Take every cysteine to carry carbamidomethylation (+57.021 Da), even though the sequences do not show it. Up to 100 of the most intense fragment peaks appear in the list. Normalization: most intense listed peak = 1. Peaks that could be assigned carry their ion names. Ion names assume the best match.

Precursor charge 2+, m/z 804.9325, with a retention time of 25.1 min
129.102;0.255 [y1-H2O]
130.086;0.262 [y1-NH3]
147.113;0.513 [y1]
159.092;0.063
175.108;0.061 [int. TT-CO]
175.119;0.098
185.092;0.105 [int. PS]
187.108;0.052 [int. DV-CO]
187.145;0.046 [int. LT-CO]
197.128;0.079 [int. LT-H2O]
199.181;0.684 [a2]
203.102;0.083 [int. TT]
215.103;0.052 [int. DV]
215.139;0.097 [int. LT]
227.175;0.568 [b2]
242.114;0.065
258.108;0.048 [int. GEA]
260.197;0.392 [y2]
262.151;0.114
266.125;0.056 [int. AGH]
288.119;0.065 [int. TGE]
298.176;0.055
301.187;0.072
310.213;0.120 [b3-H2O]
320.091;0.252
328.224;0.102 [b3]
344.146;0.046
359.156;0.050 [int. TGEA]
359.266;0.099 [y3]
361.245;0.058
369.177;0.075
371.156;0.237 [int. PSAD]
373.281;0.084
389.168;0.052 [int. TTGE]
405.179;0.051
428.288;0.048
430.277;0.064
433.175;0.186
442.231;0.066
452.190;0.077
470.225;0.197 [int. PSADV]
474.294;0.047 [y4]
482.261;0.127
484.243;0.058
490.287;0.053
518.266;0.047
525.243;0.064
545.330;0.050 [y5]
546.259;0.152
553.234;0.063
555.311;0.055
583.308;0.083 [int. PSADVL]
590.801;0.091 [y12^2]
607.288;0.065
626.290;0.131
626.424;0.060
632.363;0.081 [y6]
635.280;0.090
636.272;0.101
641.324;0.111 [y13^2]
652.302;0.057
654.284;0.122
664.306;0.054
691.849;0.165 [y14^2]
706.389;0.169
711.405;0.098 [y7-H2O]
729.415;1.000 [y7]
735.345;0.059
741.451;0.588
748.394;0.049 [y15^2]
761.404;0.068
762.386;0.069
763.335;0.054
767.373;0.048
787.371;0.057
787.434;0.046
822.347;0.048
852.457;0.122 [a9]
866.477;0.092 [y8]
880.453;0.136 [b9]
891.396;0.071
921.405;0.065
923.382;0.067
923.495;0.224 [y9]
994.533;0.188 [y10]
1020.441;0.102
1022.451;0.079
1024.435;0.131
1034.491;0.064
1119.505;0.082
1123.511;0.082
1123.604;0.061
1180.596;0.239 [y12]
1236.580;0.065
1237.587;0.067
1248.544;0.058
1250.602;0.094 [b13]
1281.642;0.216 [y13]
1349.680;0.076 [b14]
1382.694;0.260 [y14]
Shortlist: {"ILTTGEAGHPSADVLK": "99%"}
Molecular formula: C70H117N19O24 | Explained intensity: 61% | Bond coverage: 14 of 15 | Observed mass: 1607.850 Da | Residues whose order the peaks leave open: G5-E6

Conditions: Biological source: Homo sapiens. Recorded for this sample: clinical group: histologically normal; time: adult; material: monocytes; extract: basic reversed-phase peptide fractionation; method: basic reversed-phase fractionation, LTQ Orbitrap Elite; fraction: 13. Fragmentation mode: HCD.